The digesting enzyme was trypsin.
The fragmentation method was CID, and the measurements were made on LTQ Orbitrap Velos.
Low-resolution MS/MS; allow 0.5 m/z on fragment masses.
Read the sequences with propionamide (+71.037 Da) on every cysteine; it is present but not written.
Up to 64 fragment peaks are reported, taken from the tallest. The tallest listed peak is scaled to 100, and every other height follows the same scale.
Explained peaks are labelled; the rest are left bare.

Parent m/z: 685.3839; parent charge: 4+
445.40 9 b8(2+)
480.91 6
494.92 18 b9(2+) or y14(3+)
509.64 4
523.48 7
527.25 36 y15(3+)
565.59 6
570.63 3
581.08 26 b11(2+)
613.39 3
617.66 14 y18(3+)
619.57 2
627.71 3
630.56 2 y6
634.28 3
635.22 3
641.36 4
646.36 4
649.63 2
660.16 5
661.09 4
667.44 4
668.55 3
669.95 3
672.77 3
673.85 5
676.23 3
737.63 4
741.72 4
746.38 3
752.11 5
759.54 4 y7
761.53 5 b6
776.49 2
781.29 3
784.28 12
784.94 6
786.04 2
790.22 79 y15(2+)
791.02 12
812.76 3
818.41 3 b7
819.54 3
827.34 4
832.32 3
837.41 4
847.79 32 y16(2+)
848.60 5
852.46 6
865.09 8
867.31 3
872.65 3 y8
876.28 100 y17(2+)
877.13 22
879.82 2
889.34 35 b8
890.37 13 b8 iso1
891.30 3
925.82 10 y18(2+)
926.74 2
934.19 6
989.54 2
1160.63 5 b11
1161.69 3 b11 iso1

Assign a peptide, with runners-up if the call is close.
YHAIYLGAVGDPDVKPGIIETGVLLK (prob. 99%)

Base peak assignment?
The ion observed at m/z 876.28 is y17(2+). It represents the last 17 residues (GDPDVKPGIIETGVLLK), charge 2+.

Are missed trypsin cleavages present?
None.